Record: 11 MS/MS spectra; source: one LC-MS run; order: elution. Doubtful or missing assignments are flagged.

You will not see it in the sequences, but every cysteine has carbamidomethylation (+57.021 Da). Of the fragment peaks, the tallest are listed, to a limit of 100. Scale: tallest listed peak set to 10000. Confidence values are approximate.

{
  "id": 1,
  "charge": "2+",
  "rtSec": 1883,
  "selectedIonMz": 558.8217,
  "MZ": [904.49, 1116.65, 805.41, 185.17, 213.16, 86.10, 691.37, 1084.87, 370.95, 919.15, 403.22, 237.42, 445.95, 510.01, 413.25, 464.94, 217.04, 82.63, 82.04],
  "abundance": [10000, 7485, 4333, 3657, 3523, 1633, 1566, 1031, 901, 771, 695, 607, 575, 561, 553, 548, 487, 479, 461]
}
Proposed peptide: LVVNSATREK - strong
Precursor mass error: -0.9 ppm | Intensity explained: 64% | Backbone bonds with an ion: 3 of 9 | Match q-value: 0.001
Marked peaks: {"imm. L/I": 86.10, "a2": 185.17, "b2": 213.16, "y7^2+": 403.22, "y6": 691.37, "y7": 805.41, "y8": 904.49}

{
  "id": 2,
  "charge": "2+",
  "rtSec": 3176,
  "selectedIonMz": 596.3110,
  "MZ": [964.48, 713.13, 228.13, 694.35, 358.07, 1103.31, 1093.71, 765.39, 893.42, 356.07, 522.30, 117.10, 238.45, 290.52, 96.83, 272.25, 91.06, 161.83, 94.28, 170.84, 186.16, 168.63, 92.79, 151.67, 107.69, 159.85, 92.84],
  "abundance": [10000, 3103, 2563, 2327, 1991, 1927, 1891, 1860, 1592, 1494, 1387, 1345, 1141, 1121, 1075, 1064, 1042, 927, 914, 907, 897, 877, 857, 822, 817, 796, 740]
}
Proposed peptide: VQAQAGDLAYR - strong
Precursor mass error: +2.6 ppm | Intensity explained: 40% | Backbone bonds with an ion: 4 of 10 | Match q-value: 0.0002
Marked peaks: {"b2": 228.13, "y4": 522.30, "y6": 694.35, "y7": 765.39, "y9": 964.48}

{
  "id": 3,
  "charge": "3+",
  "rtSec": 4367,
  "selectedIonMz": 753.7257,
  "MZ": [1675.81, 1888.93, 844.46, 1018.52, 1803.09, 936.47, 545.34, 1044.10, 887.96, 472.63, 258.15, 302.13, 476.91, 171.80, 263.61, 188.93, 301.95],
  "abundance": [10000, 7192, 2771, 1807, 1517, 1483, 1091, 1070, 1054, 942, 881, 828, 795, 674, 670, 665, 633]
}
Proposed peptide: VGTINVSQSGGQISSPSDLREK - strong
Precursor mass error: +2.2 ppm | Intensity explained: 77% | Backbone bonds with an ion: 7 of 21 | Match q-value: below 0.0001
Marked peaks: {"b3": 258.15, "y4": 545.34, "y7": 844.46, "y17^2+": 887.96, "y18-NH3^2+": 936.47, "y9": 1018.52, "y16": 1675.81, "y18": 1888.93}

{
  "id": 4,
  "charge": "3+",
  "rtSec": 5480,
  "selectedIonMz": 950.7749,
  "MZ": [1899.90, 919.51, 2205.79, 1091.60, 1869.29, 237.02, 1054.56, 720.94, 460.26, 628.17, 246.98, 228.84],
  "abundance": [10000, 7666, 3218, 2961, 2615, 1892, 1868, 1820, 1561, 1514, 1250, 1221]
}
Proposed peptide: DNEWAVYTHDSSDPAATAPTTASTTLK - weak
Marked peaks: {"y9^2+": 460.26, "y9": 919.51, "y11": 1091.60}

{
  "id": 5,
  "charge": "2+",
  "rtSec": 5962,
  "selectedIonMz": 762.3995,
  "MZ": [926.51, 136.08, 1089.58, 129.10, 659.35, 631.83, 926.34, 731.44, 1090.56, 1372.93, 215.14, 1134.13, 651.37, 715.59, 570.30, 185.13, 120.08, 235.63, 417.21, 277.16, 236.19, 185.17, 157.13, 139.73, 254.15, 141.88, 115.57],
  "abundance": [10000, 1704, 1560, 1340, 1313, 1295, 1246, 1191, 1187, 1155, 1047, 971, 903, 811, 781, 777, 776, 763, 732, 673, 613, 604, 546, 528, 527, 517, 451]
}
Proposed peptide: LASYYPGIGPAWTK - strong
Precursor mass error: +1.6 ppm | Intensity explained: 58% | Backbone bonds with an ion: 5 of 13 | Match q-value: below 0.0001
Marked peaks: {"y1-H2O": 129.10, "imm. Y": 136.08, "a2": 157.13, "b2": 185.13, "b3-H2O": 254.15, "b4-H2O": 417.21, "y6": 659.35, "y9": 926.51, "y10": 1089.58, "b11": 1090.56}

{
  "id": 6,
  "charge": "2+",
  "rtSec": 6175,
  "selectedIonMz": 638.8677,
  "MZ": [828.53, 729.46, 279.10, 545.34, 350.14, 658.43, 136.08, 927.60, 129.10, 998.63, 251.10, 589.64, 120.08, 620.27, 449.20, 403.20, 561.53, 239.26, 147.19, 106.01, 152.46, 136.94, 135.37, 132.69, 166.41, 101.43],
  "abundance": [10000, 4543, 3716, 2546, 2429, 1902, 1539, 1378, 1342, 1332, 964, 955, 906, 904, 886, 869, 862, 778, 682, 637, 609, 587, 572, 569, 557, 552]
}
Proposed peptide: YDAVVALGTVIR - very strong
Precursor mass error: +1.7 ppm | Intensity explained: 73% | Backbone bonds with an ion: 6 of 11 | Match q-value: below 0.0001
Marked peaks: {"imm. Y": 136.08, "a2": 251.10, "b2": 279.10, "b3": 350.14, "b4": 449.20, "y5": 545.34, "y6": 658.43, "y7": 729.46, "y8": 828.53, "y9": 927.60, "y10": 998.63}

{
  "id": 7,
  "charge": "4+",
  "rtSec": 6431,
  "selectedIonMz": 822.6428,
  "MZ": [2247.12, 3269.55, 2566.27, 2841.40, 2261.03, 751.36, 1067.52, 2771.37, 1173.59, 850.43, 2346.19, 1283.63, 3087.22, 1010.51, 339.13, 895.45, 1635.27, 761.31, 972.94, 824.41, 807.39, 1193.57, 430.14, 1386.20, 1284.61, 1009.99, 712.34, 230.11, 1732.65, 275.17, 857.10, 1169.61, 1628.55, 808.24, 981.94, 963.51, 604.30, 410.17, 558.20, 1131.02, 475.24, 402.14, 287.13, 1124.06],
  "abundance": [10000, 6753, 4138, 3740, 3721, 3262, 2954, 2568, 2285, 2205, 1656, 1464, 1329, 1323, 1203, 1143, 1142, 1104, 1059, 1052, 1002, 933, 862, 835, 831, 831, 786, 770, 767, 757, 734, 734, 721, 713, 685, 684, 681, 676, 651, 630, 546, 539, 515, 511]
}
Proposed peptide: QTGCAGFGYVLDTVREPDKDDLVFEAEGAK - very strong
Precursor mass error: -1.0 ppm | Intensity explained: 57% | Backbone bonds with an ion: 15 of 29 | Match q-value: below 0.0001
Marked peaks: {"b2": 230.11, "y3": 275.17, "b3": 287.13, "b4-NH3": 430.14, "y5": 475.24, "b6-NH3": 558.20, "y6": 604.30, "y7": 751.36, "b8-H2O": 761.31, "y8": 850.43, "y9": 963.51, "y18^2+": 1009.99, "y19^2+": 1067.52, "y20^2+": 1124.06, "y21^2+": 1173.59, "y11": 1193.57, "y23^2+": 1283.63, "y20": 2247.12, "y21": 2346.19, "y23": 2566.27, "y26": 2841.40}

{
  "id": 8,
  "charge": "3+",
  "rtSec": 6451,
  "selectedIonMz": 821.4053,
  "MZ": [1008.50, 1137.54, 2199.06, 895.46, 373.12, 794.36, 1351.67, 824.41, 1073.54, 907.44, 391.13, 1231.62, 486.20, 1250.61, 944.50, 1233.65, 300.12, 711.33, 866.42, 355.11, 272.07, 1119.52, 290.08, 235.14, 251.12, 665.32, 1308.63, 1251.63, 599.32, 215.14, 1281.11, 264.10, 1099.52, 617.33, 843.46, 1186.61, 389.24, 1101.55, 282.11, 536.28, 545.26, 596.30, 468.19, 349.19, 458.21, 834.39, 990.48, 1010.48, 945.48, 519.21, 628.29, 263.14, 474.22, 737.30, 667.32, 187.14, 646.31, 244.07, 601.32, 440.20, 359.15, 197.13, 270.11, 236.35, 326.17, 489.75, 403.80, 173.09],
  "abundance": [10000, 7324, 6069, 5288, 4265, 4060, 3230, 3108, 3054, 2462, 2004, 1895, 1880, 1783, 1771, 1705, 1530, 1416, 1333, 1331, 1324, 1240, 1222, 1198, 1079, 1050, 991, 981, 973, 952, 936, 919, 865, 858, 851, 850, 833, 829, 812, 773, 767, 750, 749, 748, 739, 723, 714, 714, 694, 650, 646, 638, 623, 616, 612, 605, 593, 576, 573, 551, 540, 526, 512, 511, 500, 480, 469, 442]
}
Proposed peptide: VSDTAATVTGYADTTIALDNSTFK - strong
Precursor mass error: +3.3 ppm | Intensity explained: 22% | Backbone bonds with an ion: 8 of 23 | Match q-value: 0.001
Marked peaks: {"b5": 474.22, "b6": 545.26, "y5": 596.30, "b7-H2O": 628.29, "b7": 646.31, "y6": 711.33, "y7": 824.41, "y8": 895.46, "b12-H2O": 1119.52, "b12": 1137.54, "y12-NH3": 1308.63}

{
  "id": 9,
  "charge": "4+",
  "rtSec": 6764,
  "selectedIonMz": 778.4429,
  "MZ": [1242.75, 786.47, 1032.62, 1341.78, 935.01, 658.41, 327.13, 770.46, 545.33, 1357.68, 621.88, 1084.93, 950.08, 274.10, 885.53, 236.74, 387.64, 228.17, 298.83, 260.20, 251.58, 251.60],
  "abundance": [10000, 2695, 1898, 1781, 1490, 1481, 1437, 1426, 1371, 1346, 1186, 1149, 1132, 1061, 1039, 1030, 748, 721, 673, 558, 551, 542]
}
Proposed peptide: GDTAGTGGKPATLSTGAVVKVPLFVQIGEVIK - strong
Precursor mass error: +1.2 ppm | Intensity explained: 71% | Backbone bonds with an ion: 8 of 31 | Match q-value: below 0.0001
Marked peaks: {"int(VK)": 228.17, "y2": 260.20, "b3": 274.10, "b4-H2O": 327.13, "y5": 545.33, "y11^2+": 621.88, "y6": 658.41, "y7": 786.47, "y8": 885.53, "b21^2+": 935.01, "y9": 1032.62, "y11": 1242.75}

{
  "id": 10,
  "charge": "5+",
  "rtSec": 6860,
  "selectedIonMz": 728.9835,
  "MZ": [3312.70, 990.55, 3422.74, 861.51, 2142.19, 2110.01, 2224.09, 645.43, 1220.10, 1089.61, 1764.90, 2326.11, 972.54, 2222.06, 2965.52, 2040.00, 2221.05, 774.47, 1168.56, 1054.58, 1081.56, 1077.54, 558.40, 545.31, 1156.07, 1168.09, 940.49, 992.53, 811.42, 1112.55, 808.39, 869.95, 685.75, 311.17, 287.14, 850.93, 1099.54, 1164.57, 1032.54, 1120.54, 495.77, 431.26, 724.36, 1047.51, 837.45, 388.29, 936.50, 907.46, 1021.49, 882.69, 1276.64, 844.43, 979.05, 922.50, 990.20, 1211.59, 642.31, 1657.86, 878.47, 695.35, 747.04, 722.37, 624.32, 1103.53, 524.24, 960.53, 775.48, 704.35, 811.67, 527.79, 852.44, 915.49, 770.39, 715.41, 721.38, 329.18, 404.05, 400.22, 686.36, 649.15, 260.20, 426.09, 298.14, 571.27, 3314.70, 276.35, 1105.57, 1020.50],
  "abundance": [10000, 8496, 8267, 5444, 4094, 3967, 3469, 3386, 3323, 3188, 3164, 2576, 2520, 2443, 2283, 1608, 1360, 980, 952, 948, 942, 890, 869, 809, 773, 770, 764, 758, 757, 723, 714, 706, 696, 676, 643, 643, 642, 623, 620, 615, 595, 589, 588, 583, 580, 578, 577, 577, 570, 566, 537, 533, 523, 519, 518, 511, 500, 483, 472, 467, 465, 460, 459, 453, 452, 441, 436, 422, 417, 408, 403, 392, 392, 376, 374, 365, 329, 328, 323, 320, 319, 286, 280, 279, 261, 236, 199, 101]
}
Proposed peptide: LSQAFQSHLEETQGQIERIDQIVESESGIKLK - very strong
Precursor mass error: +1.8 ppm | Intensity explained: 55% | Backbone bonds with an ion: 17 of 31 | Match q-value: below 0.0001
Marked peaks: {"y2": 260.20, "int(SQA)": 287.14, "b3-H2O": 311.17, "b3": 329.18, "y3": 388.29, "b4": 400.22, "y8^2+": 431.26, "y9^2+": 495.77, "y10^2+": 545.31, "y5": 558.40, "y6": 645.43, "y7": 774.47, "y8": 861.51, "y16^2+": 922.50, "y25^3+": 960.53, "y9-H2O": 972.54, "y17^2+": 979.05, "y9": 990.55, "b28^3+": 1047.51, "y10": 1089.61, "b20^2+": 1156.07, "b21-NH3^2+": 1211.59, "b21^2+": 1220.10, "b22^2+": 1276.64, "y19": 2142.19, "y29": 3312.70, "y30-H2O": 3422.74}

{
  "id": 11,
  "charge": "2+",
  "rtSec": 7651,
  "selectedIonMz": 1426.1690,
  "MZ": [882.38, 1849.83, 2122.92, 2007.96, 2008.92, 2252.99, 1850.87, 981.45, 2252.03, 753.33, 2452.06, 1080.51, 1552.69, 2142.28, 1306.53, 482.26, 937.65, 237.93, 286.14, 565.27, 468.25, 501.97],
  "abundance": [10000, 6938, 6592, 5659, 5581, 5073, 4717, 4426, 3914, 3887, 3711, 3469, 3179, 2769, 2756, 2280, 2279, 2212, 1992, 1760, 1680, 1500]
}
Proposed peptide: EGVITVEDGTGLQDELDVVEGMQFDR - strong
Precursor mass error: +0.2 ppm | Intensity explained: 54% | Backbone bonds with an ion: 10 of 25 | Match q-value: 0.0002
Marked peaks: {"b3": 286.14, "b5-H2O": 482.26, "y4": 565.27, "y6": 753.33, "y7": 882.38, "y8": 981.45, "y9": 1080.51, "y13": 1552.69, "y16": 1850.87, "y18": 2008.92, "y20": 2252.99}

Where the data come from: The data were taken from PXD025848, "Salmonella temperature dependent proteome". The sample was obtained from Salmonella enterica subsp. enterica serovar Typhimurium str. 14028S. The study examines how Salmonella Typhimurium adapts its proteome to growth outside the host, combining nutrient-rich (LB) or minimal (PCN) medium with growth temperatures from 8 °C to 37 °C. Whole-cell lysates of wild-type cultures at late-log phase were analysed by label-free quantification, with three biological replicates per condition. Each lower temperature was compared with 37 °C in the same medium. Conditions of this sample: strain: 14028s (NCTC 12023); genotype: wild type; material: whole cell lysate; treatment: growth temperature 20 °C; medium: LB medium. Protease: trypsin. These spectra were measured on Q Exactive.